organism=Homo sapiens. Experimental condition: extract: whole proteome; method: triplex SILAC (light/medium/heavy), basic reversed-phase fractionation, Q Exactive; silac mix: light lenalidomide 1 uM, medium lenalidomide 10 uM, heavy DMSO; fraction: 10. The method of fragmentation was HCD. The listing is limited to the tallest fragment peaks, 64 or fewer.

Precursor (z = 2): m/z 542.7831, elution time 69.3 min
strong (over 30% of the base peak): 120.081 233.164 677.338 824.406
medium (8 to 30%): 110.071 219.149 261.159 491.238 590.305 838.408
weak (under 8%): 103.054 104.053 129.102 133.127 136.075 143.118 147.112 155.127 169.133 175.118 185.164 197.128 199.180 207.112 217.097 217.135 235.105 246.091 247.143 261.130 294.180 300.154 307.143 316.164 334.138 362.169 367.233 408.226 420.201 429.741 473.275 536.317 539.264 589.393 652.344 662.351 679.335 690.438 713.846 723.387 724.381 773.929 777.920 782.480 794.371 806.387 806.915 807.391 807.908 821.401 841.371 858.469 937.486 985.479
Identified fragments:
mz,ion
175.12,y1
420.20,y3
491.24,y4
590.31,y5
677.34,y6
824.41,y7
937.49,y8
261.16,b2
408.23,b3
806.39,y7-H2O
233.16,a2
207.11,int. FS-CO
217.10,int. FS-H2O
235.11,int. FS
246.09,int. NM
104.05,immonium M
120.08,immonium F
Proposed peptide: FIFSVANMR
Est. probability: 99%
Chemical formula: C50H77N13O12S
Source protein: mRNA turnover protein 4 homolog (MRTO4, Q9UKD2)
Protein positions: 41-49
Measured neutral mass: 1083.552 Da